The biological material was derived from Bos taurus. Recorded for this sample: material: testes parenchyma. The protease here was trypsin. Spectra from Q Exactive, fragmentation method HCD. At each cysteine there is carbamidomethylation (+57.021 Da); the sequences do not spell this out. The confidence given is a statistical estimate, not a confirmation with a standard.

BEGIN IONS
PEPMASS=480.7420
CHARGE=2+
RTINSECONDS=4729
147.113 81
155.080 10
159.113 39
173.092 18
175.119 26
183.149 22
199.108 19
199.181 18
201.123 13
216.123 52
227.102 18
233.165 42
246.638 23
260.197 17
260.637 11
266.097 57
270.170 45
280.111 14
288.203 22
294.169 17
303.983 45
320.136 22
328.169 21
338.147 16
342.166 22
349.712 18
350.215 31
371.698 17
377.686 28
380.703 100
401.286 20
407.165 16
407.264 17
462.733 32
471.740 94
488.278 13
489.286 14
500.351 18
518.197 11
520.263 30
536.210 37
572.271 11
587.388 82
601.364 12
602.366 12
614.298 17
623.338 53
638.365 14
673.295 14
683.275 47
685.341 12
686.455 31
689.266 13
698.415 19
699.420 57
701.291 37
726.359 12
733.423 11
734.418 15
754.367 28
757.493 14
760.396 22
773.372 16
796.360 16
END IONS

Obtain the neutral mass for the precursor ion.
959.469 Da, found by subtracting 1.00728 from the m/z and multiplying the difference by 2.

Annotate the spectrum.
y1 +K = 147.113 | y2 +L = 260.197 | y3 +F = 407.264 | y5 +SE = 623.338 | y6 +H = 760.396 | y6 2+ = 380.703 | b3 +EAH = 338.147 | b6 +SEF = 701.291 | y6-H2O 2+ = 371.698 | b3-H2O = 320.136 | b4-H2O = 407.165 | b5-H2O = 536.210 | b6-H2O = 683.275 | b7-H2O = 796.360 | a2 = 173.092 | a6 = 673.295 | prec-H2O 2+ = 471.740

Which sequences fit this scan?
EAHSEFLK (confident)